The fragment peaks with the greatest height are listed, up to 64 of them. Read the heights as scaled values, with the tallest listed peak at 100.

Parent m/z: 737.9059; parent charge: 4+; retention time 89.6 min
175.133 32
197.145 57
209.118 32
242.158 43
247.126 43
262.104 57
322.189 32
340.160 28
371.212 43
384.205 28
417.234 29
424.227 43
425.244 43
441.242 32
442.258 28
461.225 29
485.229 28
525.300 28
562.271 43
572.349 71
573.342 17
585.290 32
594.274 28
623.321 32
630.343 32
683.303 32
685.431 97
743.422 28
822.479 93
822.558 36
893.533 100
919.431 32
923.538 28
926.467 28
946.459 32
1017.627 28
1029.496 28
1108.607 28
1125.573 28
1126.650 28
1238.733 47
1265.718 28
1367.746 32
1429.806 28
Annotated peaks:
mz,ion
572.349,y5
685.431,y6 +L
822.479,y7 +H
893.533,y8 +A
1238.733,y11 +LTM
1367.746,y12 +E
630.343,b6
743.422,b7 +I
442.258,y4-17
923.538,b9-18
1108.607,b11-18
322.189,internal AHL
485.229,internal PTANT
Likeliest peptide: GIVVM(ox)NIPTANTIAAVELTMAHLINAVR [probable, 90%]
Molecular formula: C129H222N36O38S2; Theoretical neutral mass: 2947.5987 Da; Mass error: -1.4 ppm; Share of listed intensity explained: 38%; Cleavages seen: 8 of 27; Precursor neutral mass: 2947.594 Da; Order not fixed by the main ion series: G1-N6, P8-V16, L18-M20, I24-R28

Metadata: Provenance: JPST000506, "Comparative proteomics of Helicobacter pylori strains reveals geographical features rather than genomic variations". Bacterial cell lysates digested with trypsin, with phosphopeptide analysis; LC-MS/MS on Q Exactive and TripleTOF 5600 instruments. Experimental condition: organism: Helicobacter pylori. Protease: trypsin.